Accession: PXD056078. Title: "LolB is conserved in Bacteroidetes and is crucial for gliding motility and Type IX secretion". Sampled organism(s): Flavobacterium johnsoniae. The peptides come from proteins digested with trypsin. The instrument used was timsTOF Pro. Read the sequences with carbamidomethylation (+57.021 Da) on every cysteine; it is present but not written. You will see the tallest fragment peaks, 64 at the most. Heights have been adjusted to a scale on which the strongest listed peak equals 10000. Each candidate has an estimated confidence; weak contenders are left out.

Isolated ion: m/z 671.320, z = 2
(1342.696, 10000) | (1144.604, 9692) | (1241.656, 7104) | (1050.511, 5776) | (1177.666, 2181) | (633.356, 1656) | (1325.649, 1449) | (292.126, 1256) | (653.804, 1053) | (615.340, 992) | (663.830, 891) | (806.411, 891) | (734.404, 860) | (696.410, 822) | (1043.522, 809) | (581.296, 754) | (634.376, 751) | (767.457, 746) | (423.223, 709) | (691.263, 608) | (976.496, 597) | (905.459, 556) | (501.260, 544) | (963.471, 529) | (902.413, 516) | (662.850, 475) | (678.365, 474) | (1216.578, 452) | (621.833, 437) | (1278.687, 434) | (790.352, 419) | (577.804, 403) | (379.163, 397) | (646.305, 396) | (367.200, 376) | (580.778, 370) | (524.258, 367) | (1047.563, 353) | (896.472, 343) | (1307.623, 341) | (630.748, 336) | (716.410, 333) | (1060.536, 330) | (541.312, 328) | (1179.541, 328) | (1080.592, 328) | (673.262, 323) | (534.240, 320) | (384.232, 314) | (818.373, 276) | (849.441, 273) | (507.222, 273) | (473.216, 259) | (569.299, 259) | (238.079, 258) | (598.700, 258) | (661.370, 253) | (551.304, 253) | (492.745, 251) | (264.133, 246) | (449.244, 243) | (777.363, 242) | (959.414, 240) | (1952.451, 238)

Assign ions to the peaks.
y3 +FEK: 423.223
y5 +PI: 633.356
y6 +T: 734.404
y7 +D: 849.441
y8 +N: 963.471
y9 +S: 1050.511
b2 +YQ: 292.126
b3 +S: 379.163
y5-H2O: 615.340
y6-H2O: 716.410
y10-H2O^2+: 580.778
b6-H2O: 691.263
a2: 264.133

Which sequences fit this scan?
YQSNDTPIFEK - high

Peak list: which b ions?
b2 and b3.

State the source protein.
Ribonuclease G (SAMN05444388_101402, A0A1M5GG77), residues 308 to 318; number of other genes with the same peptide: 1.

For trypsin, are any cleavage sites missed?
Missed cleavages: none.